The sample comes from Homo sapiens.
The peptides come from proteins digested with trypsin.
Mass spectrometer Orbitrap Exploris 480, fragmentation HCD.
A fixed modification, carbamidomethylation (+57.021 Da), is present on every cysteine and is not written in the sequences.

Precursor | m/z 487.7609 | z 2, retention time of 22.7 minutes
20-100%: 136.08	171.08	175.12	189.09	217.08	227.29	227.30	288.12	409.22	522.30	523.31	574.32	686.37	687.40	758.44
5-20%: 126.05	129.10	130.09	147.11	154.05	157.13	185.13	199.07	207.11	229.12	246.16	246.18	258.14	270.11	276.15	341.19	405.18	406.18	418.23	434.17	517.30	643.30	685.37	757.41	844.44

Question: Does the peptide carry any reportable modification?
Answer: No.

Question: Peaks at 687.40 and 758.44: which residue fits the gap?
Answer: The gap comes to 71.04. The residue that fits is alanine (A), residue mass 71.04.

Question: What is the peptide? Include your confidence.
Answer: {"SEALGVGDVK": "near certain, 99%"}

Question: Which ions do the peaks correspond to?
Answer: 129.10 -> y_1-H2O; 130.09 -> y_1-NH3; 147.11 -> y_1; 157.13 -> int. AL-CO; 185.13 -> int. AL; 189.09 -> a_2; 199.07 -> b_2-H2O; 217.08 -> b_2; 246.18 -> y_2; 270.11 -> b_3-H2O; 288.12 -> b_3; 418.23 -> y_4; 517.30 -> y_5; 574.32 -> y_6; 687.40 -> y_7; 758.44 -> y_8